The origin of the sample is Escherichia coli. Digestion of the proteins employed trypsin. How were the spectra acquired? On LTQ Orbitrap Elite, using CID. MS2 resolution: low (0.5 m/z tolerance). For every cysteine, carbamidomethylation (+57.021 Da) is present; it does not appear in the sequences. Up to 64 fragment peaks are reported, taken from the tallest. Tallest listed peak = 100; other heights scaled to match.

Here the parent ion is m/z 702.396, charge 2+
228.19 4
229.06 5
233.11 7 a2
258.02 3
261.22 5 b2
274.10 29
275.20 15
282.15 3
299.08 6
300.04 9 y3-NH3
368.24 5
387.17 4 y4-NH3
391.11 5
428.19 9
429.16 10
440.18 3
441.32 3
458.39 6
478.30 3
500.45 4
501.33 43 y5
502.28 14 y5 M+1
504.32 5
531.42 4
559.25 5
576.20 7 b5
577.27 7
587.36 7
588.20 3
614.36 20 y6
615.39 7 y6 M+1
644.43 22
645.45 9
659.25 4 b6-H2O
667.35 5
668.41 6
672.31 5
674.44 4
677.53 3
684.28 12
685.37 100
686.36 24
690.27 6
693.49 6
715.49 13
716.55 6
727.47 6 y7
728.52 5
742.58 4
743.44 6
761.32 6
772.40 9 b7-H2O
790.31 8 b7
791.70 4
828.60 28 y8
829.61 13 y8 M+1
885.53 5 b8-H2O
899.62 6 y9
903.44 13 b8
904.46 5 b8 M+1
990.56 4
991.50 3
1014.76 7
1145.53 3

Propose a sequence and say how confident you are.
LFEDATLIPSGLK (very strong)

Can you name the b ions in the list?
b2, b5, b7 and b8.

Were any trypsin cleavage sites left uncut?
No site was missed.